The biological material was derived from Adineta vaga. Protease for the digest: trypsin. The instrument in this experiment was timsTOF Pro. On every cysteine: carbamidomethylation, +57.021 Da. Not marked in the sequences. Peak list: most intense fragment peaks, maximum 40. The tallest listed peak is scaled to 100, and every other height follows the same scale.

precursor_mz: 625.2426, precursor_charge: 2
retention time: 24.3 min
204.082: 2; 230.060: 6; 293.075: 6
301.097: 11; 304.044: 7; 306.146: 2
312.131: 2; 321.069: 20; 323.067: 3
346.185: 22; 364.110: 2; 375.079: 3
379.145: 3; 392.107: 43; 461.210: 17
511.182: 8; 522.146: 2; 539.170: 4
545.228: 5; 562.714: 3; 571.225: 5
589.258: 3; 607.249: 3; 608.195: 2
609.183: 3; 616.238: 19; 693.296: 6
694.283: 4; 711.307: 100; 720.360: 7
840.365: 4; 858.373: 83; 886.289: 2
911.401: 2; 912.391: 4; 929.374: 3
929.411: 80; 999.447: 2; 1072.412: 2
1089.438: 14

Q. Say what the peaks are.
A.
346.19 → y3 +GNR
461.21 → y4 +D
711.31 → y6 +SY
858.37 → y7 +F
929.41 → y8 +A
1089.44 → y9 +C
545.23 → y9++
321.07 → b2 +CC
392.11 → b3 +A
539.17 → b4 +F
607.25 → y5-NH3
693.30 → y6-H2O
694.28 → y6-NH3
840.37 → y7-H2O
911.40 → y8-H2O
912.39 → y8-NH3
1072.41 → y9-NH3
608.20 → b5-H2O
886.29 → b7-H2O
293.08 → a2
364.11 → a3
511.18 → a4
616.24 → p-H2O++
306.15 → int(AFS)
379.15 → int(CAF)

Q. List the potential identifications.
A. CCAFSYDGNR (prob. 99%)

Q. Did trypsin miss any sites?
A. There are none.

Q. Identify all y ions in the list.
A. y3, y4, y6, y7, y8 and y9.

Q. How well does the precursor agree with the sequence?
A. The mass error is +4.4 ppm, as the calculated m/z is 625.2399.

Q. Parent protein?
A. Eukaryotic translation initiation factor 3 subunit I (EDS130_LOCUS467, A0A813MRE1, Adineta ricciae), residues 98 to 107; the same sequence is also encoded elsewhere (other genes: 1).